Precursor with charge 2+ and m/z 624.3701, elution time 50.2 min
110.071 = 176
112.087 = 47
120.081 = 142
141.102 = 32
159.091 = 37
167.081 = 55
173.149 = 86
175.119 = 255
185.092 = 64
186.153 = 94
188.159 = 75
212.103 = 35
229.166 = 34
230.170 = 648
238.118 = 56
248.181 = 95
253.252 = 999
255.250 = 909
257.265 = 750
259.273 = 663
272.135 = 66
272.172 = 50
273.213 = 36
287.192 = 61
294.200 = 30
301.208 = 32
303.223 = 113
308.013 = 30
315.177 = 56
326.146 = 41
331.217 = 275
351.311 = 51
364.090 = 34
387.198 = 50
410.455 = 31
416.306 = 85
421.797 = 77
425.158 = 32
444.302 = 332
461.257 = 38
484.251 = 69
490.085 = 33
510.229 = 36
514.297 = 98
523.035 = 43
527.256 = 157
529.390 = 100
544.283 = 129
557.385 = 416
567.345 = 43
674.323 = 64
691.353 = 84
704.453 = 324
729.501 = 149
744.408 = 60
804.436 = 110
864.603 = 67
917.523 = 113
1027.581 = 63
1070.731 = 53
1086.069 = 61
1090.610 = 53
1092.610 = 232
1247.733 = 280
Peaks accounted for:
y1 +R: 175.119
y5: 544.283
y6 +F: 691.353
y7 +I: 804.436
y8 +I: 917.523
b1 +(+229.16)-T: 331.217
b2 +I: 444.302
b3 +I: 557.385
b4 +F: 704.453
y2-NH3: 272.135
y5-NH3: 527.256
y6-NH3: 674.323
a1: 303.223
a2: 416.306
a3: 529.390
p: 1247.733
R-NH3 immonium: 112.087
F immonium: 120.081
intact tag: 230.170
Putative peptide: (+229.16)-TIIFPSANR (confidence 0.99)
Molecular formula: C54[13C]4H95N14[15N]O15
Error: +1.6 ppm
Intensity explained: 39%
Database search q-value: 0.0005
Measured neutral mass: 1246.726 Da

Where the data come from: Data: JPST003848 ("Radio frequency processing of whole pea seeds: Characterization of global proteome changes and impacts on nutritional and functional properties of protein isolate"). The biological source of the sample is Lathyrus oleraceus subsp. oleraceus. The proteins underwent trypsin digestion. The data come from Q Exactive.